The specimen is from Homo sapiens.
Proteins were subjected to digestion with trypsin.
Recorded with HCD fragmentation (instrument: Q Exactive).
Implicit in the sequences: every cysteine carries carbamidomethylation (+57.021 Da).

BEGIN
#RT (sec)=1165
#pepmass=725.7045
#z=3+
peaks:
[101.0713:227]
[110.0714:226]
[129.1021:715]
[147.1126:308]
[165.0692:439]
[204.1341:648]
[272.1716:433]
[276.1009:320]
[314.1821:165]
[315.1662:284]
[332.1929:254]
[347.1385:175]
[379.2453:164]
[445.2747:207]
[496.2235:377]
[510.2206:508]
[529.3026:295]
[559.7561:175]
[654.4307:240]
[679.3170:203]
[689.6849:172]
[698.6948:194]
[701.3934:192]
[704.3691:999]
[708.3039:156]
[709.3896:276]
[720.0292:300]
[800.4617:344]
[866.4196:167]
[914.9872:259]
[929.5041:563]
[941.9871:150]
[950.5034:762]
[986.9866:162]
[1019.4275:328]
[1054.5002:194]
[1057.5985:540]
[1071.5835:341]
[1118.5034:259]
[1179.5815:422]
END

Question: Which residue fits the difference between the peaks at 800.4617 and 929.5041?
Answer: That is a gap of 129.0424, so it matches glutamate (E) (residue mass 129.0426).

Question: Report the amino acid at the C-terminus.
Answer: Lysine, K.

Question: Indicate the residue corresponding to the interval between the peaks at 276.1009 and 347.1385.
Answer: The gap amounts to 71.0376; the matching residue is alanine (A) at residue mass 71.0371.

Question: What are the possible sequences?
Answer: M(+15.99)QASYREHVKEVQQLQGK
How sure: 0.99

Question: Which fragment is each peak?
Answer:
101.0713 → imm(Q)
110.0714 → imm(H)
129.1021 → y1-H2O
147.1126 → y1
204.1341 → y2
276.1009 → b2
314.1821 → y3-H2O
315.1662 → y3-NH3
332.1929 → y3
347.1385 → b3
445.2747 → y4
510.2206 → b8++
529.3026 → y9++
559.7561 → b9++
679.3170 → b11-H2O++
701.3934 → y6
704.3691 → precursor-CH4SO+++
720.0292 → precursor-NH3+++
800.4617 → y7
914.9872 → y15++
929.5041 → y8
941.9871 → y16-NH3++
950.5034 → y16++
1019.4275 → b8
1054.5002 → b9-CH4SO
1057.5985 → y9
1118.5034 → b9

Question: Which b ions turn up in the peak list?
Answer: b2, b3, b8 and b9.

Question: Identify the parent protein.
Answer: Ribosome-binding protein 1 (RRBP1, Q9P2E9), residues 762 to 779.

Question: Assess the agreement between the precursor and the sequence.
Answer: Error in ppm: +0.7 (calculated m/z 725.7040).

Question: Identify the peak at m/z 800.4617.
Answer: m/z 800.4617, ion y7, the last 7 residues (VQQLQGK), charge 1+.